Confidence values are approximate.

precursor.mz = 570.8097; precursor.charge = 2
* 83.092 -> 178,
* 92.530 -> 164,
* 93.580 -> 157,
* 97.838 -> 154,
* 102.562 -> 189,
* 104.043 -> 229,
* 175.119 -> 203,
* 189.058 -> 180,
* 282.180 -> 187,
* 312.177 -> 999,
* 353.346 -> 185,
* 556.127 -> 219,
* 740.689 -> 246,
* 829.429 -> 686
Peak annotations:
| m/z | ion |
|---|---|
| 312.177 | y(2) |
| 829.429 | b(8) |
| 175.119 | y(1) |
Candidates: {"SSLKGDQLHR": 0.60, "another sequence or form": 0.40}

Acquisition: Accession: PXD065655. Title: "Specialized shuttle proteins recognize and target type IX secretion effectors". Organism: Flavobacterium johnsoniae. Sample details: strain: CJ1827 (streptomycin-resistant derivative of ATCC 17061); material: cell lysate; medium: Casitone Yeast Extract (CYE); extract: anti-GFP co-immunoprecipitation after DSSO cross-linking. The proteins underwent trypsin digestion. MS/MS acquired on Q Exactive Plus. Peaks come from MaxQuant's processed lists, in which most multiply charged fragments are given as 1+.